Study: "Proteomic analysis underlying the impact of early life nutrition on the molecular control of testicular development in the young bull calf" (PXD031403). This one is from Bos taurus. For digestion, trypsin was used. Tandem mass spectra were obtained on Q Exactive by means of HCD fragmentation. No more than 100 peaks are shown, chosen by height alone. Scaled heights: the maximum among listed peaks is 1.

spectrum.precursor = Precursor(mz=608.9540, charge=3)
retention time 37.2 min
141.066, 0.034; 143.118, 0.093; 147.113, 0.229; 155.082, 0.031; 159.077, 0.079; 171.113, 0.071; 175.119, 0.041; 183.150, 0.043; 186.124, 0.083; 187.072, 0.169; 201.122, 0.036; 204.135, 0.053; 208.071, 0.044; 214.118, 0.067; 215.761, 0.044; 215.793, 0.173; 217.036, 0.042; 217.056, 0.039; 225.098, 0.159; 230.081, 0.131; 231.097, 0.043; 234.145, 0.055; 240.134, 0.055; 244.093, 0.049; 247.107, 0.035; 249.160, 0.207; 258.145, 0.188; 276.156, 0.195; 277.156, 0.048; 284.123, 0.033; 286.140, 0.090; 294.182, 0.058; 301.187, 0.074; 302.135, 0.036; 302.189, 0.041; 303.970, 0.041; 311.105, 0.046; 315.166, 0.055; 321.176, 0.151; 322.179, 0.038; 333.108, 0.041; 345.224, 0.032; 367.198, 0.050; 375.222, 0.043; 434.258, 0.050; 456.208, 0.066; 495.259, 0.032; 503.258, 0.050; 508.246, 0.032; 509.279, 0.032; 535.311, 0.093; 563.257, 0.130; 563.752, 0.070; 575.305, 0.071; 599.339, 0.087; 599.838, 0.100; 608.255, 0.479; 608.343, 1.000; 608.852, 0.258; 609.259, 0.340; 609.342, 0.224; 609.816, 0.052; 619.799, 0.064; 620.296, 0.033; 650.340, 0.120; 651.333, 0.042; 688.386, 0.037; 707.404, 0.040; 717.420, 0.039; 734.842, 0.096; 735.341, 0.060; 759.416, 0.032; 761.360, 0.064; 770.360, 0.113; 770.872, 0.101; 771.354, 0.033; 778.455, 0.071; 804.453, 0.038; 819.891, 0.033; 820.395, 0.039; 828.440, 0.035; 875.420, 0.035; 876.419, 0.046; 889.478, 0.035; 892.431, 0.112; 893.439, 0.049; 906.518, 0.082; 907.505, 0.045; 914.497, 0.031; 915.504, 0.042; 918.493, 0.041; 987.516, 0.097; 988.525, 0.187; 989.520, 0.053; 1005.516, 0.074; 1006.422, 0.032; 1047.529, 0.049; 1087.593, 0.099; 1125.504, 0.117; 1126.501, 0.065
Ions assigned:
y1	147.113
a2	159.077
b2	187.072
a3	258.145
internal ATE-H2O	284.123
b3	286.140
internal ATE	302.135
y8^2+	563.257
y9^2+	619.799
y9^2+ isotope	620.296
y11^2+	734.842
y11^2+ isotope	735.341
y12-H2O^2+	761.360
y12^2+	770.360
b13^2+	771.354
y13^2+	819.891
y13^2+ isotope	820.395
y14-H2O^2+	875.420
y8	1125.504
y8 isotope	1126.501
Potential peptides:
  GEVATELPC(+57.02)HHYFHK: 0.99
Calculated mass: 1823.8413 Da
Mass error: -0.6 ppm
Bonds covered: 7 of 14
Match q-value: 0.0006
Protein: RING-type E3 ubiquitin transferase (PJA1, Q0V7P2)
Protein positions: 535-549
Measured neutral mass: 1823.840 Da